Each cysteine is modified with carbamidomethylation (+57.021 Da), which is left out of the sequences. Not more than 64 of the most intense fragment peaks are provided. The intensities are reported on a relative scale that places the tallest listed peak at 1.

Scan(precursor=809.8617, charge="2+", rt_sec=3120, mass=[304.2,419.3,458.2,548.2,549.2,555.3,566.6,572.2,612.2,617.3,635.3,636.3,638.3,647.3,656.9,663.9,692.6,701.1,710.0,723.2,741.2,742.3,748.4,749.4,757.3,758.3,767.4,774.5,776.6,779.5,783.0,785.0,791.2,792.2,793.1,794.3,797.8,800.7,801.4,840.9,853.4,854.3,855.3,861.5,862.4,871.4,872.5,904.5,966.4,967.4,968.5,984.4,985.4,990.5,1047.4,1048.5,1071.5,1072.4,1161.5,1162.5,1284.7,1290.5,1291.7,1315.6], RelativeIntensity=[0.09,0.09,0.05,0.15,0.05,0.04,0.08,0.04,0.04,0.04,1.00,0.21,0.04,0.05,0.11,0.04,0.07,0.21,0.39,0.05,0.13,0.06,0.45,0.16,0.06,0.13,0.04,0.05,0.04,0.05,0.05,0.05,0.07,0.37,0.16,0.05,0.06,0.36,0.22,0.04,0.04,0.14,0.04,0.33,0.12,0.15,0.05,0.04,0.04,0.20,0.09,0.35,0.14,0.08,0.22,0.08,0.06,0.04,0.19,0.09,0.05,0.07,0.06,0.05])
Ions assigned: y2 = 304.2, y3 = 419.3, b4 = 458.2, y4 = 548.2, y4 isotope = 549.2, b5-NH3 = 555.3, b5 = 572.2, b6-NH3 = 612.2, y5-H2O = 617.3, y5 = 635.3, y5 isotope = 636.3, y12-H2O^2+ = 701.1, y12^2+ = 710.0, b7-NH3 = 741.2, b7-NH3 isotope = 742.3, y6 = 748.4, y6 isotope = 749.4, b7 = 758.3, y13^2+ = 774.5, precursor-H2O^2+ = 800.7, b8-H2O = 853.4, b8-NH3 = 854.3, b8-NH3 isotope = 855.3, y7 = 861.5, y7 isotope = 862.4, b8 = 871.4, b8 isotope = 872.5, b9-H2O = 966.4, b9-NH3 = 967.4, b9-NH3 isotope = 968.5, b9 = 984.4, b9 isotope = 985.4, y8 = 990.5, y9 = 1047.4, y9 isotope = 1048.5, b10 = 1071.5, b10 isotope = 1072.4, y10 = 1161.5, y10 isotope = 1162.5, y11 = 1290.5, y11 isotope = 1291.7, b12 = 1315.6
Best match: AEQENGELLSEDER
Confidence: 0.99
Share of listed intensity explained: 78%; Precursor neutral mass: 1617.709 Da; Order taken from the database: E13-R14

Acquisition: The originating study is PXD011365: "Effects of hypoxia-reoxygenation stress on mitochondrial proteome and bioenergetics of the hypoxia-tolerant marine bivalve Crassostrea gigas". Material from Magallana gigas was analysed. The proteins underwent trypsin digestion. The experiment used CID for fragmentation. Fragment m/z values are accurate only to about 0.5.